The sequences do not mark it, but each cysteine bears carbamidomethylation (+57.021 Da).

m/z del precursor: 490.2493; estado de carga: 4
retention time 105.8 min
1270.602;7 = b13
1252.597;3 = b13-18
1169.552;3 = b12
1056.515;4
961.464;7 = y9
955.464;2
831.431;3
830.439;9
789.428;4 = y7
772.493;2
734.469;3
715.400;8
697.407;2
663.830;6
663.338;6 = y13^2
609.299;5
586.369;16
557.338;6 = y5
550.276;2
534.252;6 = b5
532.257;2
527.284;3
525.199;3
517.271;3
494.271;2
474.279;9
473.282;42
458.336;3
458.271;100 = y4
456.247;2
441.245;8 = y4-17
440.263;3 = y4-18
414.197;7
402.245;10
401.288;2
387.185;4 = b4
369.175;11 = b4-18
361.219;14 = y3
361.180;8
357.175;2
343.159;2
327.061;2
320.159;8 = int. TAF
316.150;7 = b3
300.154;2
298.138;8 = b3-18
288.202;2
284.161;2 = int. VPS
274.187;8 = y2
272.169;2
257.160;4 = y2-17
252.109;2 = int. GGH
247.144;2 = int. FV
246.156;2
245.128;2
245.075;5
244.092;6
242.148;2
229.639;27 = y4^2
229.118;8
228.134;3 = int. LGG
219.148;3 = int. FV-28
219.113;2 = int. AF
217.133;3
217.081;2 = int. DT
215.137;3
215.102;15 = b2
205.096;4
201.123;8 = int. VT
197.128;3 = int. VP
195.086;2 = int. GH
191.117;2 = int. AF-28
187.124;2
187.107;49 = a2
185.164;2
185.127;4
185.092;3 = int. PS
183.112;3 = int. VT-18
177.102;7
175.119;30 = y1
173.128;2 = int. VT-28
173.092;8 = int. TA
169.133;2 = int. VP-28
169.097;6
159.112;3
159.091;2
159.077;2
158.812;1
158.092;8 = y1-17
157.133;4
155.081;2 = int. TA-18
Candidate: DVTAFVLGGHGDTMVPSVR
Est. probability: 0.99
Modified residues: none
Chemical formula: C85H136N24O27S
Calculated monoisotopic mass: 1956.9727 Da
Mass error: -2.4 ppm
Source protein: Malate dehydrogenase (mdh, Q5LXE1)
Residues: 167-185
Measured neutral mass: 1956.968 Da
Stretches of unproven order: D1-V2, L7-H10, G11-D12

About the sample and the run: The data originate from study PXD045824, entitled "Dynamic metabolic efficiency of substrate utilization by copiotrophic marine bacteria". The study covers Alteromonas macleodii and Ruegeria pomeroyi DSS-3. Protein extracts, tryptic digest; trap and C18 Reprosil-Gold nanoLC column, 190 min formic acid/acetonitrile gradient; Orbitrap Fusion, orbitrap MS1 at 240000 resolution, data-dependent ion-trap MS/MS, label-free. The sample: strain: DSS-3; material: cells; medium: acetate. The digestion used trypsin. Data acquired on Orbitrap Fusion.